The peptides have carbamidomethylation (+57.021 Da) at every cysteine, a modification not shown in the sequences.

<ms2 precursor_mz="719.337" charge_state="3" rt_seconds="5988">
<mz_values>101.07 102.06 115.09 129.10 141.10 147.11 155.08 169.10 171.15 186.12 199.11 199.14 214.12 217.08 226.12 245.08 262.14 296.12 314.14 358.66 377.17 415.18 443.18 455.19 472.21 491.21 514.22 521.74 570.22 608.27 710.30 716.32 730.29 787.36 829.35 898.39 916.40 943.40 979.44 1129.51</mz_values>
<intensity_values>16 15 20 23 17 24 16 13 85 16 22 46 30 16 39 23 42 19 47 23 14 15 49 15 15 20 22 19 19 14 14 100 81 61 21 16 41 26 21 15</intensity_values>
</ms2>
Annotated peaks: 147.11 [y1 +K], 262.14 [y2 +D], 377.17 [y3 +D], 491.21 [y4 +N], 716.32 [y6 +PQ], 358.66 [y6++], 787.36 [y7 +A], 916.40 [y8 +E], 1129.51 [y10 +NV], 979.44 [y18++], 199.14 [b2 +VV], 129.10 [y1-H2O], 898.39 [y8-H2O], 171.15 [a2], 141.10 [AP-CO internal], 169.10 [AP internal], 186.12 [VN-CO internal], 199.11 [PT internal], 214.12 [VN internal], 217.08 [TD internal], 226.12 [PQ internal], 245.08 [DE internal], 296.12 [PTD-H2O internal], 314.14 [PTD internal], 443.18 [PTDE internal], 455.19 [PQND internal], 514.22 [PTDEA internal], 570.22 [PQNDD internal], 101.07 [imm(Q)], 102.06 [imm(E)]
Ranked matches:
* VVPTDEATDVNVEAPQNDDK (90%)
Modifications: none
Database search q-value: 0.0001
Observed mass: 2154.989 Da

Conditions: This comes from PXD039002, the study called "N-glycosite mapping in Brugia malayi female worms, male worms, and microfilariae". Material from Brugia malayi was analysed. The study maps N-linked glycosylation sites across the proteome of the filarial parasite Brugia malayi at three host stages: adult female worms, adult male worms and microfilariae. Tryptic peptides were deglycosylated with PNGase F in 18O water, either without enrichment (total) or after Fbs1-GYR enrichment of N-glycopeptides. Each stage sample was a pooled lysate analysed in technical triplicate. Worm lysis in SDS/DTT, FASP trypsin digestion, optional Fbs1-GYR N-glycopeptide enrichment, PNGase F deglycosylation in 18O water; nanoLC C18 (Aurora 25 cm) 180 min gradient, Q Exactive, top-10 stepped-energy HCD, technical triplicates. The digest was prepared with trypsin. MS/MS acquired on Q Exactive.